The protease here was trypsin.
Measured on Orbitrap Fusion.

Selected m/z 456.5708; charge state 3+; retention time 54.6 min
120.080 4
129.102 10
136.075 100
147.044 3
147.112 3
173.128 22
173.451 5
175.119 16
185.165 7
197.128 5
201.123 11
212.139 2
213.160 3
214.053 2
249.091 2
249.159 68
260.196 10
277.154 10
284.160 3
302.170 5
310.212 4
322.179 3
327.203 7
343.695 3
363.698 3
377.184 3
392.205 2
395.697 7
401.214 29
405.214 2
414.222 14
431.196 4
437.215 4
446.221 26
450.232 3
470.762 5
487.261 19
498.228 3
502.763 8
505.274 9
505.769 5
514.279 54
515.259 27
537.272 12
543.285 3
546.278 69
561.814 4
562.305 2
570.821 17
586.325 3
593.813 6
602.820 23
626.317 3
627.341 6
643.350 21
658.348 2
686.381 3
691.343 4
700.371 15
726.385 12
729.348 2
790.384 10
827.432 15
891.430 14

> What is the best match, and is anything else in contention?
YLSLTM[Oxidation]KNPER - 0.99

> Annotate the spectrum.
136.075,imm Y
546.278,y9 2+
249.159,a2
514.279,y9-CH4SO 2+
401.214,y3
515.259,y4
446.221,y7 2+
602.820,y10 2+
173.128,int LS-CO
643.350,y5
570.821,y10-CH4SO 2+
175.119,y1
827.432,y7-CH4SO
891.430,y7
414.222,y7-CH4SO 2+
537.272,y9-H2O 2+
726.385,y6-CH4SO
201.123,int LS
277.154,b2
790.384,y6
502.763,y8 2+
395.697,y6 2+
593.813,y10-H2O 2+
470.762,y8-CH4SO 2+
302.170,int SLT
437.215,y7-H2O 2+
284.160,int SLT-H2O
498.228,y4-NH3
363.698,y6-CH4SO 2+
377.184,int TM[Oxidation]K
322.179,y5 2+
249.091,int TM[Oxidation]